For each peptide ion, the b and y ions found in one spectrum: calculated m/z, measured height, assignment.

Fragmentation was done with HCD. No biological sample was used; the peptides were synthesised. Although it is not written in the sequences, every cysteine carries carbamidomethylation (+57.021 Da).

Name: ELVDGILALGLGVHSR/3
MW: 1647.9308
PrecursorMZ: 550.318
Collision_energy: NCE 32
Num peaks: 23
175.119 5 y1
243.134 34 b2
262.151 9 y2
278.154 4 y5^2+
334.696 4 y6^2+
363.206 15 y7^2+
399.210 25 y3
419.748 23 y8^2+
455.267 21 y9^2+
498.278 9 y4
511.809 33 y10^2+
555.300 51 y5
568.351 4 y11^2+
596.862 12 y12^2+
627.335 1 b6
654.375 17 y13^2+
668.384 19 y6
703.909 7 y14^2+
725.405 100 y7
811.456 1 b8
838.489 57 y8
909.526 52 y9
1022.611 27 y10

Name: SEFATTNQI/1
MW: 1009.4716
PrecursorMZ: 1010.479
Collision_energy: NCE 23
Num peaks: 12
260.160 13 y2
364.150 7 b3
374.203 23 y3
435.187 13 b4
475.251 38 y4
536.235 26 b5
576.299 42 y5
637.283 20 b6
647.336 23 y6
751.326 33 b7
794.404 39 y7
879.384 100 b8

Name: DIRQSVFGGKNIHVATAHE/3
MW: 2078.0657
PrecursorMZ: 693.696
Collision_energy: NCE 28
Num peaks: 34
148.060 57 y1
229.118 12 b2
285.119 100 y2
356.156 21 y3
382.688 37 y7^2+
385.219 11 b3
439.230 9 y8^2+
457.204 18 y4
496.251 29 y9^2+
528.241 58 y5
544.796 18 b10^2+
588.810 7 y11^2+
600.310 13 b5
601.817 52 b11^2+
617.320 30 y12^2+
627.310 55 y6
658.359 45 b12^2+
690.855 14 y13^2+
699.378 32 b6
726.889 84 b13^2+
764.369 75 y7
776.423 54 b14^2+
811.942 22 b15^2+
846.447 27 b7
847.934 11 y16^2+
862.466 30 b16^2+
877.453 19 y8
897.984 93 b17^2+
903.468 20 b8
960.490 27 b9
966.514 17 b18^2+
991.496 24 y9
1088.585 18 b10
1380.702 7 y13

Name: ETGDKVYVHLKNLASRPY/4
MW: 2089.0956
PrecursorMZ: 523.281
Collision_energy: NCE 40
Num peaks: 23
182.081 5 y1
231.098 2 b2
261.637 1 y4^2+
279.134 37 y2
435.235 6 y3
474.767 4 y8^2+
522.267 100 y4
531.309 3 y9^2+
571.796 1 b10^2+
593.304 71 y5
599.838 13 y10^2+
630.309 2 b6
649.372 4 y11^2+
654.358 2 y17^3+
706.388 22 y6
730.904 7 y12^2+
780.438 5 y13^2+
793.373 1 b7
820.431 27 y7
892.441 1 b8
948.526 20 y8
1061.610 9 y9
1198.669 3 y10